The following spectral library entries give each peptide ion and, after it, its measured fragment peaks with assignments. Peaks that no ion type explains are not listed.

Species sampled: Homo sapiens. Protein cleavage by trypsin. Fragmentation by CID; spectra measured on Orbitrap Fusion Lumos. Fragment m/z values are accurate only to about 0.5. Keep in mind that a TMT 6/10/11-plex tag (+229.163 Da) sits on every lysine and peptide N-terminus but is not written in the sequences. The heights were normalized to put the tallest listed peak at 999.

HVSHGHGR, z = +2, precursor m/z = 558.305
339.19 52 a1
366.07 21 y7-H2O²⁺
367.06 225 b1
367.89 20 b1 13C
369.00 32 y3
426.05 115 y4
438.17 30 a2
442.55 90 b6²⁺
466.03 233 b2
467.06 32 b2 13C
549.38 999 precursor-H2O²⁺
553.22 36 b3
563.10 22 y5
650.15 280 y6
651.25 44 y6 13C
747.18 64 b5
748.23 19 b5 13C
749.25 341 y7
750.21 66 y7 13C
884.25 42 b6
941.34 80 b7
Conf.: 99%

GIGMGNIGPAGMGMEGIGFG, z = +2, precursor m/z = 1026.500
400.22 105 b2
588.02 117 b4
759.29 142 b6
767.41 185 y8
768.30 119 y8 13C
872.36 999 b7
901.31 126 a8
929.27 242 b8
930.22 111 b8 13C
1097.40 205 b10
1154.47 118 b11
1285.52 406 b12
1602.71 125 b15
Conf.: 99%

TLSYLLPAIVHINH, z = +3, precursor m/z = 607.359
450.63 999 y8²⁺
507.10 185 y9²⁺
520.08 154 y4
531.10 518 b3
619.15 116 y5
694.25 322 b4
695.25 86 b4 13C
807.25 620 b5
808.31 182 b5 13C
900.28 694 y8
901.48 315 y8 13C
920.30 634 b6
921.33 183 b6 13C
Conf.: 99%